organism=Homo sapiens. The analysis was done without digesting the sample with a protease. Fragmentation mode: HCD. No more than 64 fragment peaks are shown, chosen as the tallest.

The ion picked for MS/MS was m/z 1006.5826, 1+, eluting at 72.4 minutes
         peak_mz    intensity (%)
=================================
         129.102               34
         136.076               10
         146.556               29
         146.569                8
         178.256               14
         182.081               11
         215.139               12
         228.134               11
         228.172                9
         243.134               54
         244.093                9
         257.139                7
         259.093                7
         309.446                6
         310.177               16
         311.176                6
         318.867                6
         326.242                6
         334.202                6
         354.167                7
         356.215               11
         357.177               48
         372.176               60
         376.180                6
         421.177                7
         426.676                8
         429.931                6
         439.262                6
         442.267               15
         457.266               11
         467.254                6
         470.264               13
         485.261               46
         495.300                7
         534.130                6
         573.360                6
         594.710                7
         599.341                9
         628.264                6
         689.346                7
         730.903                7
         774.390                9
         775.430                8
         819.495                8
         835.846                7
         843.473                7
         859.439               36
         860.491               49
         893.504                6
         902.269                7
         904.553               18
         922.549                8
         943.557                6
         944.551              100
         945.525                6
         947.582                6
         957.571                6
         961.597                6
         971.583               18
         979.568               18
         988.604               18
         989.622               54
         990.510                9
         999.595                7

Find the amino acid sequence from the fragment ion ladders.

The precursor ion at m/z 1006.5826 carries charge 1+, so its neutral mass is 1005.575 Da.

y ladder (C-terminus first), start = water + proton (19.018):
y1 182.081: +163.063 = Y
y2 310.177: +128.096 = K
y 893.504: +583.327 = an unresolved gap
Gap from the last y ion to MH+: 113.08 = L/I

Starting from a proton (1.007), the b series reads from the N-terminus:
b2 243.134: +242.127 = possibly E + L/I, or K + N (order not shown)
b3 372.176: +129.042 = E
b4 485.261: +113.085 = L/I

Given the precursor mass, the b ion at 243.134 and the y ion at 893.504 break bonds that are 129.05 apart: E
Given the precursor mass, the b ion at 485.261 and the y ion at 310.177 break bonds that are 212.15 apart: possibly L/I + V (order not shown)

Result: LEEL[212.15 Da]KY, incomplete where a mass is shown. L stands for leucine or isoleucine, which have the same mass.

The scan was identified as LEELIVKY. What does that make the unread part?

- IV: calculated 212.152, observed 212.15
The whole peptide comes to 1005.575 Da, against 1005.575 measured.

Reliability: 98%
Matched peaks: b3 (372.176); b2 (243.134); b4 (485.261); y2 (310.177); a2 (215.139); a4 (457.266); y1 (182.081); immonium Y (136.076); y7 (893.504); int LIV (326.242); b4-H2O (467.254)